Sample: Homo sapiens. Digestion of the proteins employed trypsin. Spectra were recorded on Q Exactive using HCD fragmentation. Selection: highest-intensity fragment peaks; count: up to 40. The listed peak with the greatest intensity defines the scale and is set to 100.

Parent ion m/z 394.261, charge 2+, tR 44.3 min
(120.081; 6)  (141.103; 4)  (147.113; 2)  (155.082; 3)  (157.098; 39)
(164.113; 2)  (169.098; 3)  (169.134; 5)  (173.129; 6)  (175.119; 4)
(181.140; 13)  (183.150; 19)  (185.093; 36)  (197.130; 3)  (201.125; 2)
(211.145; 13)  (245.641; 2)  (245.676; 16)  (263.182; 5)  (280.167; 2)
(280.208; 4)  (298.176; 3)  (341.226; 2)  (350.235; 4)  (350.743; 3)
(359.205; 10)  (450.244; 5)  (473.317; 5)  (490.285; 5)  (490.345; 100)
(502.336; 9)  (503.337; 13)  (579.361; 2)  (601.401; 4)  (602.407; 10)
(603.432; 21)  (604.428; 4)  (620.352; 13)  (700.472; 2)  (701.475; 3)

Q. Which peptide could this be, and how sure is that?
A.
- SPLPIVR[+6.0201] (firm, 99%)

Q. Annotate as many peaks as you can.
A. 157.098: a2 | 164.113: y1-NH3 | 181.140: y1 | 183.150: internal PL-CO | 185.093: b2 | 211.145: internal PL | 245.676: y4^2 | 263.182: y2-NH3 | 280.167: b3-H2O | 280.208: y2 | 298.176: b3 | 350.743: y6^2 | 473.317: y4-NH3 | 490.345: y4 | 603.432: y5

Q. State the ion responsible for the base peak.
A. The m/z 490.345 peak is y4, meaning the last 4 residues (PIVR), charge 1+.